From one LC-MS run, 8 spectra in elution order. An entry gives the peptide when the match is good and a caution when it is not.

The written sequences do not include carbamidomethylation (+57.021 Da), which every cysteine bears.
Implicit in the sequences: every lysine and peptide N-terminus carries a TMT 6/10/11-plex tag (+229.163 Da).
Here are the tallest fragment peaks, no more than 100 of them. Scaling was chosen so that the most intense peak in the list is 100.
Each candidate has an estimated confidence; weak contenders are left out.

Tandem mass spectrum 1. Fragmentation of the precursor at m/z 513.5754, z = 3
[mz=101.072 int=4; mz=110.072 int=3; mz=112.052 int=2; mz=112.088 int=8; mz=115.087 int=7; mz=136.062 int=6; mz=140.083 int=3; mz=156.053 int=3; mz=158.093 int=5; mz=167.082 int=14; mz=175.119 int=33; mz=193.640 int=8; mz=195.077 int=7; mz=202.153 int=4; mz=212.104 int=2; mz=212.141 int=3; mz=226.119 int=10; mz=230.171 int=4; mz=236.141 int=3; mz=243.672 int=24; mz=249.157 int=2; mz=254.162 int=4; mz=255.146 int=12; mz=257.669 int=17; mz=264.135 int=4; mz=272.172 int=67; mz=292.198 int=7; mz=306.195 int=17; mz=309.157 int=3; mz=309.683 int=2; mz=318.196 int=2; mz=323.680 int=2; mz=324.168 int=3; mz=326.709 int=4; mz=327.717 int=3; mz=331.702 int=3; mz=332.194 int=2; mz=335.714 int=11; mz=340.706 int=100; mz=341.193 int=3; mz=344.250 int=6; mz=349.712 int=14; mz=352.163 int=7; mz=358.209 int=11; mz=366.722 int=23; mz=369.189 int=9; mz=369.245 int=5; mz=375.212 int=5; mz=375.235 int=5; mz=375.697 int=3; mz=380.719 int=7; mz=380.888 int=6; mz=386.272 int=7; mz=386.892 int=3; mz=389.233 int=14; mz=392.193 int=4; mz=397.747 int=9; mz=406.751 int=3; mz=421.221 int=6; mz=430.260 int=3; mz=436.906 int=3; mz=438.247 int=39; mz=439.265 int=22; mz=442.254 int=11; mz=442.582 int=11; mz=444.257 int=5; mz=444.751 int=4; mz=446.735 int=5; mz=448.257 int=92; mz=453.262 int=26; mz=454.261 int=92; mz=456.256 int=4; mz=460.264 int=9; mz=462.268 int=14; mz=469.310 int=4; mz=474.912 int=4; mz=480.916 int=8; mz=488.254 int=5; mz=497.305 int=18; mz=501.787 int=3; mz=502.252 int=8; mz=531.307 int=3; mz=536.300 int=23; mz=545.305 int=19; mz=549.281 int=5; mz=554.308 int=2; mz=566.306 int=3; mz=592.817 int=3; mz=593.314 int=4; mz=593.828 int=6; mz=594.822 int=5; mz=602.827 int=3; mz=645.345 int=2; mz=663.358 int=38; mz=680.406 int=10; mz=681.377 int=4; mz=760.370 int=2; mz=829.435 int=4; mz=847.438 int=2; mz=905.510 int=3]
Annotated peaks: 175.119 y1; 272.172 y2; 386.272 b1; 193.640 b1 2+; 257.669 b2 2+; 306.195 b3 2+; 502.252 b6 2+; 158.093 y1-NH3; 254.162 y2-H2O; 255.146 y2-NH3; 341.193 y3-H3PO4; 438.247 y4-H3PO4; 566.306 y5-H3PO4; 663.358 y6-H3PO4; 497.305 b2-NH3; 249.157 b2-NH3 2+; 680.406 b4-H3PO4; 760.370 b4-H2O; 340.706 b4-H3PO4 2+; 389.233 b5-H3PO4 2+; 905.510 b6-H3PO4; 453.262 b6-H3PO4 2+; 501.787 b7-H3PO4 2+; 480.916 precursor-H3PO4 3+; 226.119 internal QP; 101.072 Q immonium; 112.088 R-NH3 immonium; 230.171 whole tag
Top hit: RQPS[+79.9663]PQPS[+79.9663]PR
P(correct): 0.99
Calculated mass: 1537.7006 Da
Protein match: Serine/arginine repetitive matrix protein 2 (Srrm2, Q8BTI8)
Position in protein: 2653-2662
Observed mass: 1537.704 Da

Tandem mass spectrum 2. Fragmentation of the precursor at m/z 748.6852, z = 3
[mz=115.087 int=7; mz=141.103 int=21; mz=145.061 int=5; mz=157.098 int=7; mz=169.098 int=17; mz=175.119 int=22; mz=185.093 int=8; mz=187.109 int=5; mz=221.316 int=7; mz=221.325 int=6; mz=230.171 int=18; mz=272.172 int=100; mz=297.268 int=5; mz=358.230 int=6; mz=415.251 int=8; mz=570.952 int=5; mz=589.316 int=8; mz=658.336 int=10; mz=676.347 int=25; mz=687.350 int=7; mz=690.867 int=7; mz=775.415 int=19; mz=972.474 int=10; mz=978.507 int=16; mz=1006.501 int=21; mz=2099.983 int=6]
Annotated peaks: 175.119 y1; 272.172 y2; 358.230 b1; 415.251 b2; 589.316 b4; 676.347 b5; 775.415 b6; 1006.501 b9; 687.350 y7-H3PO4; 972.474 y10-H3PO4; 658.336 b5-H2O; 978.507 a9; 141.103 internal PA-CO; 145.061 internal GS; 157.098 internal SP-CO; 169.098 internal PA; 185.093 internal SP; 187.109 internal SV; 230.171 whole tag
Top hit: QGSSSVSGSPAPSTSGTST[+79.9663]PR
P(correct): 0.65
Other contenders: QGSSSVSGSPAPSTS[+79.9663]GTSTPR [0.10]; QGSSSVSGSPAPSTSGTS[+79.9663]TPR [0.10]; QGSSSVSGSPAPSTSGT[+79.9663]STPR [0.10]
Too few site-determining ions to place the modification firmly.
Protein match: Voltage-dependent P/Q-type calcium channel subunit alpha-1A (Cacna1a, P97445)
Position in protein: 2212-2232
Observed mass: 2243.034 Da

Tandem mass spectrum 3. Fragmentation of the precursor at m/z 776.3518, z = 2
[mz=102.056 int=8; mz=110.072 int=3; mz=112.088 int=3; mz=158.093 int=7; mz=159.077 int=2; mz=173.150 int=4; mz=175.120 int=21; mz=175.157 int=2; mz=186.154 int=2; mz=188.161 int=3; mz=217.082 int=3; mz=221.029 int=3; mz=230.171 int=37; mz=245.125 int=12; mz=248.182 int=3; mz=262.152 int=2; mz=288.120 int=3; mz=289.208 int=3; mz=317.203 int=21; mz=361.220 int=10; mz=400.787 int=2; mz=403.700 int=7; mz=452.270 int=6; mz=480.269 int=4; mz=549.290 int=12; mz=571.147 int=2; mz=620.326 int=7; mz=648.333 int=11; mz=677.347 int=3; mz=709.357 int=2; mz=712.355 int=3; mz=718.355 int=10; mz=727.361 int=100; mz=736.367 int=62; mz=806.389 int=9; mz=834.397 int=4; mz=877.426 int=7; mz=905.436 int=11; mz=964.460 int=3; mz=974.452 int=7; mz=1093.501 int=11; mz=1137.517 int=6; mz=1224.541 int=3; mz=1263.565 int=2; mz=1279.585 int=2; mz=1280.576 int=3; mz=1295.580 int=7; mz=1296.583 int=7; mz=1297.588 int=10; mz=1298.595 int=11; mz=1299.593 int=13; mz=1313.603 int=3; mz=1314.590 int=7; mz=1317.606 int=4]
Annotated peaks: 175.120 y1; 262.152 y2; 361.220 y3; 648.333 y6; 834.397 y8; 905.436 y9; 317.203 b1; 480.269 b2; 158.093 y1-NH3; 245.125 y2-NH3; 974.452 y10-H3PO4; 1137.517 y11-H3PO4; 549.290 b3-H3PO4; 620.326 b4-H3PO4; 677.347 b5-H3PO4; 806.389 b6-H3PO4; 877.426 b7-H3PO4; 964.460 b8-H3PO4; 1093.501 b9-H3PO4; 289.208 a1; 452.270 a2; 727.361 precursor-H3PO4 2+; 159.077 internal AS; 217.082 internal SE; 288.120 internal EAS; 102.056 E immonium; 112.088 R-NH3 immonium; 230.171 whole tag
Top hit: SYS[+79.9663]AGEASEVSR
P(correct): 0.99
Calculated mass: 1550.6817 Da
Protein match: E3 ubiquitin-protein ligase HECW1 (Hecw1, Q8K4P8)
Position in protein: 1071-1082
Observed mass: 1550.689 Da

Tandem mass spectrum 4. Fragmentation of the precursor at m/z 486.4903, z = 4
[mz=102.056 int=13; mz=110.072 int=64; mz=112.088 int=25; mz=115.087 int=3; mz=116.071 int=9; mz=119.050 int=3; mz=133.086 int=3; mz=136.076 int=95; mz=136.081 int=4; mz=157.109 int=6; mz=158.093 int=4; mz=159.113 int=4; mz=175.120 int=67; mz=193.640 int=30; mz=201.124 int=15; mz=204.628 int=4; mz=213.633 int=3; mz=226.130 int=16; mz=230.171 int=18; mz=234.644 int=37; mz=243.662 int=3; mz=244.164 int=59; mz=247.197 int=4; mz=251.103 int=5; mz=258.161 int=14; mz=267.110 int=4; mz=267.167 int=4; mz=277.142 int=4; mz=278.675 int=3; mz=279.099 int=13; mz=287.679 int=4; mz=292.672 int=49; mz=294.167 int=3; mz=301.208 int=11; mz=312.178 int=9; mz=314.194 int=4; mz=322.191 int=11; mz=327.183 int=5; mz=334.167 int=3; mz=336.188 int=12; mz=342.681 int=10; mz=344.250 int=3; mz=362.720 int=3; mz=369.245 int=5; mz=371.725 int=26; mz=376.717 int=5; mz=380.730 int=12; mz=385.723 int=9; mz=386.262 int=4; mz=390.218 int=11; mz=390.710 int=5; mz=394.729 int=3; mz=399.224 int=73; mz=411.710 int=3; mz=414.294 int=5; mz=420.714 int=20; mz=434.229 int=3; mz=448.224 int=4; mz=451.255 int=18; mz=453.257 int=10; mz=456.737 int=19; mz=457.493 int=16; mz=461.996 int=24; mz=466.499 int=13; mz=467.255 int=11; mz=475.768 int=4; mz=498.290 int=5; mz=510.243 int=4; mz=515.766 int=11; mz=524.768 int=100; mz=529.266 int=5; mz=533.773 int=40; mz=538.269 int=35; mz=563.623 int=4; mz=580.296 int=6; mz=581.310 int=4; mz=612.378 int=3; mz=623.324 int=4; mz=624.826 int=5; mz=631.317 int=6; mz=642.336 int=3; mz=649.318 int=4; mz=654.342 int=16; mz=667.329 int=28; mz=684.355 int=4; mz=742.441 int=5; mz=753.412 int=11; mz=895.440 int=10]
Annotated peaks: 175.120 y1; 234.644 y3 2+; 684.355 y5; 342.681 y5 2+; 399.224 y6 2+; 456.737 y7 2+; 538.269 y8 2+; 631.317 y10 2+; 193.640 b1 2+; 258.161 b2 2+; 157.109 y1-H2O; 158.093 y1-NH3; 314.194 y2-NH3; 451.255 y3-NH3; 226.130 y3-NH3 2+; 580.296 y4-NH3; 667.329 y5-NH3; 334.167 y5-NH3 2+; 390.218 y6-H2O 2+; 390.710 y6-NH3 2+; 895.440 y7-NH3; 448.224 y7-NH3 2+; 529.266 y8-H2O 2+; 498.290 b2-NH3; 292.672 b3-H3PO4 2+; 336.188 b4-H3PO4 2+; 385.723 b5-H3PO4 2+; 467.255 b6-H3PO4 2+; 524.768 b7-H3PO4 2+; 581.310 b8-H3PO4 2+; 624.826 b9-H3PO4 2+; 461.996 precursor-H3PO4 4+; 201.124 internal IS; 251.103 internal YD-CO; 267.110 internal EH; 279.099 internal YD; 294.167 internal HR; 510.243 internal SEHR; 102.056 E immonium; 110.072 H immonium; 112.088 R-NH3 immonium; 136.076 Y immonium; 230.171 whole tag
Top hit: RES[+79.9663]SVYDISEHRR
P(correct): 0.98
Calculated mass: 1941.9261 Da
Protein match: Glutamate receptor ionotropic, NMDA 2B (Grin2b, Q01097)
Position in protein: 927-939
Observed mass: 1941.932 Da

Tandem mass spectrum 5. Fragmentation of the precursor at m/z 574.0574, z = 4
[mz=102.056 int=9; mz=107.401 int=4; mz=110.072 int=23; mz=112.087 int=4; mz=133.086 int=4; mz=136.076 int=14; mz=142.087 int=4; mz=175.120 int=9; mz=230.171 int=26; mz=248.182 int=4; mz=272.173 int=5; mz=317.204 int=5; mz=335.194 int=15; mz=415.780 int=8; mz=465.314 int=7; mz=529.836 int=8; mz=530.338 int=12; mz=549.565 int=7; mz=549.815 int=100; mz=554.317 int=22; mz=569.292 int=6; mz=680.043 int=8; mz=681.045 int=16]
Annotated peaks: 175.120 y1; 272.173 y2; 335.194 y6 2+; 317.204 b1; 415.780 b4 2+; 465.314 b5 2+; 529.836 b6 2+; 554.317 y5-H2O; 569.292 y11-H3PO4 2+; 549.565 precursor-H3PO4 4+; 102.056 E immonium; 112.087 R-NH3 immonium; 230.171 whole tag
Top hit: SVGKVEPSSQS[+79.9663]PGRSPR
P(correct): 0.55
Other contenders: SVGKVEPS[+79.9663]SQSPGRSPR [0.10]; SVGKVEPSS[+79.9663]QSPGRSPR [0.10]; SVGKVEPSSQSPGRS[+79.9663]PR [0.10]
Too few site-determining ions to place the modification firmly.
Protein match: ELKS/Rab6-interacting/CAST family member 1 (Erc1, Q99MI1)
Position in protein: 7-23
Observed mass: 2292.200 Da

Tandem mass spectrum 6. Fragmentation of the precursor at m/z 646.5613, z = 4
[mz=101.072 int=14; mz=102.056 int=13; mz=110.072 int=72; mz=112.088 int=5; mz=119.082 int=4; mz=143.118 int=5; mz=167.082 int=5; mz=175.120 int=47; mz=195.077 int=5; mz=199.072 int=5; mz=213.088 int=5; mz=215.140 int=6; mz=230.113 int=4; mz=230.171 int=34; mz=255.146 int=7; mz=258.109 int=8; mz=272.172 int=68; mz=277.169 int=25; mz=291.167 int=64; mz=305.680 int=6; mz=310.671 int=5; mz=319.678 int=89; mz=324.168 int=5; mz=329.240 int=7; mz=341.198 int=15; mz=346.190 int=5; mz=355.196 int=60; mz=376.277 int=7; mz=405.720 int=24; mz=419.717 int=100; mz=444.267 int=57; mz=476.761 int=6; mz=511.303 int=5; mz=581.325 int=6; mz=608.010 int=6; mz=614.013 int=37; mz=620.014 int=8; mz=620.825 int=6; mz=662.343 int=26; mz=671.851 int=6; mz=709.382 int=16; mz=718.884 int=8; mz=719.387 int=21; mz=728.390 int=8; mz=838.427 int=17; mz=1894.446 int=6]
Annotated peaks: 175.120 y1; 272.172 y2; 329.240 b1; 444.267 b2; 581.325 b3; 291.167 b3 2+; 319.678 b4 2+; 709.382 b5; 355.196 b5 2+; 838.427 b6; 419.717 b6 2+; 255.146 y2-NH3; 341.198 y3-H3PO4; 511.303 y5-H3PO4; 620.825 y12-H3PO4 2+; 310.671 b4-H2O 2+; 346.190 b5-H2O 2+; 258.109 internal GAE; 101.072 Q immonium; 102.056 E immonium; 110.072 H immonium; 112.088 R-NH3 immonium; 230.171 whole tag
Top hit: VDHGAEIIT[+79.9663]QSPSRSSVAS[+79.9663]PR
P(correct): 0.35
Other contenders: VDHGAEIITQS[+79.9663]PSRSSVAS[+79.9663]PR [0.30]; VDHGAEIITQSPSRSS[+79.9663]VAS[+79.9663]PR [0.15]; VDHGAEIITQSPSRS[+79.9663]SVAS[+79.9663]PR [0.10]; none of these [0.10]
Too few site-determining ions to place the modification firmly.
Protein match: Microtubule-associated protein 2 (Map2, P20357)
Position in protein: 1773-1793
Observed mass: 2582.216 Da

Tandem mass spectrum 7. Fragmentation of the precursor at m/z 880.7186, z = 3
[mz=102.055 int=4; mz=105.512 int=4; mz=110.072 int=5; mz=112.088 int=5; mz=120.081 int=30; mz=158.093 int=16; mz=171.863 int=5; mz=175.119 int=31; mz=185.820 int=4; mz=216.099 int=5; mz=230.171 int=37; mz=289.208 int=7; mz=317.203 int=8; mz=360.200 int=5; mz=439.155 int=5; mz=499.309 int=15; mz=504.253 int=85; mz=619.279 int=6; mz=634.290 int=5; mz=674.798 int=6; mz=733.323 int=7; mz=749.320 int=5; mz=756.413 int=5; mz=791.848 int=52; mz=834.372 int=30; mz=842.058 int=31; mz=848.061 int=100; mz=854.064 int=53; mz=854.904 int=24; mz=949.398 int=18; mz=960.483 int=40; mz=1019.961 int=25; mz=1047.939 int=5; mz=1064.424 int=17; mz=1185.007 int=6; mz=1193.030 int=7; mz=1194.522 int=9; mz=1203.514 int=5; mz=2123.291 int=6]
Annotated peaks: 175.119 y1; 360.200 y4; 504.253 y6; 619.279 y7; 733.323 y8; 834.372 y9; 949.398 y10; 1064.424 y11; 674.798 y13 2+; 791.848 y15 2+; 317.203 b1; 158.093 y1-NH3; 499.309 b3-H3PO4; 960.483 b8-H3PO4; 854.904 b14-H3PO4 2+; 1019.961 b17-H3PO4 2+; 289.208 a1; 848.061 precursor-H3PO4 3+; 216.099 internal SQ; 112.088 R-NH3 immonium; 120.081 F immonium; 230.171 whole tag
Top hit: SLS[+79.9663]TSSADFSQRDDTNDGSGGAR
P(correct): 0.70
Other contenders: SLST[+79.9663]SSADFSQRDDTNDGSGGAR [0.10]; SLSTS[+79.9663]SADFSQRDDTNDGSGGAR [0.05]; S[+79.9663]LSTSSADFSQRDDTNDGSGGAR [0.05]
Too few site-determining ions to place the modification firmly.
Protein match: Short transient receptor potential channel 5 (Trpc5, Q9QX29)
Position in protein: 770-792
Observed mass: 2639.134 Da

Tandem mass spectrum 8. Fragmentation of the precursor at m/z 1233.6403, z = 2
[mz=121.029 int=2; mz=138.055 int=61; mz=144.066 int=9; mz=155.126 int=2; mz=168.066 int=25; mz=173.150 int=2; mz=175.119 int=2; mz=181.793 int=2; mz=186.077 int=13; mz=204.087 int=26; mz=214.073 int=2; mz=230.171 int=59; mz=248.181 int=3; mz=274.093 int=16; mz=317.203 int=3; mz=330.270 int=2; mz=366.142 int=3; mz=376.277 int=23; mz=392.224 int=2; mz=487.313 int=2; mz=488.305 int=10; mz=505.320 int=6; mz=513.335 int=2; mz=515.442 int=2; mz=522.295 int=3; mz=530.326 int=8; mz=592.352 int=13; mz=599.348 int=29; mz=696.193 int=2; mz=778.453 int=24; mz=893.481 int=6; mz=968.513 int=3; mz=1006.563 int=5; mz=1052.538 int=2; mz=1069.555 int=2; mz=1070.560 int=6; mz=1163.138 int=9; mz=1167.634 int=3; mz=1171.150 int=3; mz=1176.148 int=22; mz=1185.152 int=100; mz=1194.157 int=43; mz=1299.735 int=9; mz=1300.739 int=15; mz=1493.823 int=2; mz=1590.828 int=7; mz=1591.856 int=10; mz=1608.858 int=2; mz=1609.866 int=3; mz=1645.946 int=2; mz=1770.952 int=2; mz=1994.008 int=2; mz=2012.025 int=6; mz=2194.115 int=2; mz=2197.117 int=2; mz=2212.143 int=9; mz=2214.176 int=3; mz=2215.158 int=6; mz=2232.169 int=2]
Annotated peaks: 376.277 y1; 505.320 y2; 592.352 y3; 778.453 y5; 893.481 y6; 1006.563 y7; 1299.735 y10; 317.203 b1; 530.326 b3; 487.313 y2-H2O; 599.348 b4-H3PO4; 968.513 b8-H3PO4; 1069.555 b9-H3PO4; 522.295 internal PPVID; 230.171 whole tag
Top hit: SGRS[+79.9663]PTGNTPPVIDSVSEK
P(correct): 0.85
Other contenders: SGRSPTGNT[+79.9663]PPVIDSVSEK [0.10]
Too few site-determining ions to place the modification firmly.
Calculated mass: 2465.2569 Da
Protein match: Adenomatous polyposis coli protein (Apc, Q61315)
Position in protein: 2671-2689
Observed mass: 2465.266 Da

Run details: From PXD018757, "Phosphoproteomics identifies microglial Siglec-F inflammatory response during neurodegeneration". Sample from Mus musculus. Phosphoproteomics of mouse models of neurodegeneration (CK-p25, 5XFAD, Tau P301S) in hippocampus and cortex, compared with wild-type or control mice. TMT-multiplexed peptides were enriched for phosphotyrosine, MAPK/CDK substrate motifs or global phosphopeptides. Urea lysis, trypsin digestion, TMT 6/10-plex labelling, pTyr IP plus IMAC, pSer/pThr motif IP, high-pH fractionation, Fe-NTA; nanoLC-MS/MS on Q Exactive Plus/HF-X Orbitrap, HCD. The sample: method: TMT labelled, phosphopeptide enrichment, LC-MS/MS. Enzyme used for proteolysis: trypsin. The fragmentation method was HCD.